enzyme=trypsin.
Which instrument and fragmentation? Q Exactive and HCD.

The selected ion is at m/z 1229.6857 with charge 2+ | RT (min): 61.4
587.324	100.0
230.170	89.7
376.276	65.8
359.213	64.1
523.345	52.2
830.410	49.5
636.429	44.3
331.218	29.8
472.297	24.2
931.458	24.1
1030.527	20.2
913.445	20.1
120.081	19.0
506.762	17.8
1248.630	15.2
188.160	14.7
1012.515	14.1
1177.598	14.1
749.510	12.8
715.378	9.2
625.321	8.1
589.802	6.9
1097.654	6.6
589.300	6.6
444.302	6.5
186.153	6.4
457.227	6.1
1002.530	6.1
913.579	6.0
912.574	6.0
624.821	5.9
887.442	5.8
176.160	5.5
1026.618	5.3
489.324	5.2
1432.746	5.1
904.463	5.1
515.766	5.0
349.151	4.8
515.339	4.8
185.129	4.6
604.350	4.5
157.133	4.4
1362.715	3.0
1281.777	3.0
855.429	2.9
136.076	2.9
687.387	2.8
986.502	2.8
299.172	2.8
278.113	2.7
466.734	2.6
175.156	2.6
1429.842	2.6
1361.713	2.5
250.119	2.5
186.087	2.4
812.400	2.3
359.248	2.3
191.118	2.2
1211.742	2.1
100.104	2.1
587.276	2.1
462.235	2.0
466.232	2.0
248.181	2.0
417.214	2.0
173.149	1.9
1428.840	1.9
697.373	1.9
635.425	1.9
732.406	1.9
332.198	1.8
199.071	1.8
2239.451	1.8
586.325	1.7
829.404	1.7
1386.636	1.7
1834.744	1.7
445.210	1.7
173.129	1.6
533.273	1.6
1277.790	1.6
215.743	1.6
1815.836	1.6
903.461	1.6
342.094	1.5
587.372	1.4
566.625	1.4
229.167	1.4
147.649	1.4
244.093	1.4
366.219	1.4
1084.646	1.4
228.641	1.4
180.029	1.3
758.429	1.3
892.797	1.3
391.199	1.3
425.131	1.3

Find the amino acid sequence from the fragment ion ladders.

At charge 2+, a precursor m/z of 1229.6857 gives a neutral mass of 2457.357 Da.

y series, read from the C-terminus, beginning at water plus a proton (19.018):
y1 376.276: +357.258 = K(+229.16)
y2 523.345: +147.069 = F
y3 636.429: +113.084 = L/I
y4 749.510: +113.081 = L/I
y5 912.574: +163.064 = Y
y6 1026.618: +114.044 = N
y7 1097.654: +71.036 = A
y9 1281.777: +184.123 = a gap that could be A + L/I
y10 1428.840: +147.063 = F
Intact peptide (MH+) less the final y ion: 1029.52 = an unread stretch

b series, N-terminal residue first, counted from a proton (1.007):
b1 359.213: +358.206 = E with the terminal +229.16
b2 472.297: +113.084 = L/I
b3 587.324: +115.027 = D
b4 715.378: +128.054 = Q
b5 830.410: +115.032 = D
b6 931.458: +101.048 = T
b7 1030.527: +99.069 = V
b8 1177.598: +147.071 = F
b9 1248.630: +71.032 = A
b10 1361.713: +113.083 = L/I
b11 1432.746: +71.033 = A

The matching peptide is [TMT6plex]-ELDQDTVFALANYILFK[TMT6plex]; 2457.356 Da is its calculated mass. The masses do not tell L from I, so that choice is not read from the ladders.

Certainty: high
Fragment assignments:
120.081	imm. F
136.076	imm. Y
157.133	int(AL-CO)
185.129	int(AL)
186.087	int(AN)
230.170	intact tag
244.093	int(DQ)
250.119	int(NY-CO)
278.113	int(NY)
299.172	int(LAN)
331.218	a1
332.198	int(FAL)
349.151	int(ANY)
359.213	b1
359.248	y1-NH3
376.276	y1
391.199	int(NYI)
444.302	a2
462.235	int(LANY)
472.297	b2
523.345	y2
587.324	b3
636.429	y3
687.387	a4
697.373	b4-H2O
715.378	b4
749.510	y4
812.400	b5-H2O
830.410	b5
903.461	a6
912.574	y5
913.445	b6-H2O
913.579	y5 iso1
931.458	b6
1002.530	a7
1012.515	b7-H2O
1026.618	y6
1030.527	b7
1097.654	y7
1177.598	b8
1248.630	b9
1281.777	y9
1361.713	b10
1362.715	b10 iso1
1428.840	y10
1429.842	y10 iso1
1432.746	b11